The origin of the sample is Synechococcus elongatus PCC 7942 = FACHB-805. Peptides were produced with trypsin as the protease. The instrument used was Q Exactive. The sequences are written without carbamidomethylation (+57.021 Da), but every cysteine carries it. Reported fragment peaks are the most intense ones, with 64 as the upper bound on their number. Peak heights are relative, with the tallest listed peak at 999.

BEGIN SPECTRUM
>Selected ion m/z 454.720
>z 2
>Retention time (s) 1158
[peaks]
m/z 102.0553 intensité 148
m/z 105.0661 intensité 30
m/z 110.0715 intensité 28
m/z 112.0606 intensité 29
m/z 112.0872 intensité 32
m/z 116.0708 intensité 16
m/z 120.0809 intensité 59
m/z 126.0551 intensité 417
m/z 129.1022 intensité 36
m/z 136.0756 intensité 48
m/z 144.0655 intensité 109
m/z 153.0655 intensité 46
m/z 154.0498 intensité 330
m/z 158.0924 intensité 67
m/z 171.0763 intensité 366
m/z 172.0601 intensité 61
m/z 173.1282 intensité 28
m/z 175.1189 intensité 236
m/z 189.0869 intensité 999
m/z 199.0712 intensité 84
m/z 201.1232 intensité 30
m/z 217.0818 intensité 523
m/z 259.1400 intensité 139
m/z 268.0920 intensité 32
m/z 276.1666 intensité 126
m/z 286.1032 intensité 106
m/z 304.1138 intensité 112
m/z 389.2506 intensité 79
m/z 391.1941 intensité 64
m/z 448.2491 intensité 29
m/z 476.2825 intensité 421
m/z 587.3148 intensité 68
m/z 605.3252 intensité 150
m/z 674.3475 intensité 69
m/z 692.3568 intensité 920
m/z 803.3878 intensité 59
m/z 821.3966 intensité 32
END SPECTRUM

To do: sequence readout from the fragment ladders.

Precursor m/z = 454.720, charge = 2+, neutral mass = 907.425 Da.

From a start of water plus a proton (19.018), the y ions read from the C-terminal end:
y1 175.1189: +156.1011 = R
y2 276.1666: +101.0477 = T
y3 389.2506: +113.0840 = L/I
y4 476.2825: +87.0319 = S
y5 605.3252: +129.0427 = E
y6 692.3568: +87.0316 = S
y7 821.3966: +129.0398 = E
MH+ - last y ion: 87.04 = S

The b series is read from the N-terminus and starts from a proton (1.007):
b2 217.0818: +216.0745 = a gap that fits D + T, or E + S (order open)
b3 304.1138: +87.0320 = S

Answer: the peptide is SESESLTR, with calculated mass 907.425 Da. The steps do not tell L from I, so the letters chosen there are not shown by the ladders.

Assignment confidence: 99%
Assigned peaks:
- immonium E, 102.0553
- immonium R-NH3, 112.0872
- y1-NH3, 158.0924
- internal SL-CO, 173.1282
- y1, 175.1189
- a2, 189.0869
- b2-H2O, 199.0712
- internal SL, 201.1232
- b2, 217.0818
- y2-NH3, 259.1400
- y2, 276.1666
- b3-H2O, 286.1032
- b3, 304.1138
- y3, 389.2506
- y4, 476.2825
- y5-H2O, 587.3148
- y5, 605.3252
- y6-H2O, 674.3475
- y6, 692.3568
- y7-H2O, 803.3878
- y7, 821.3966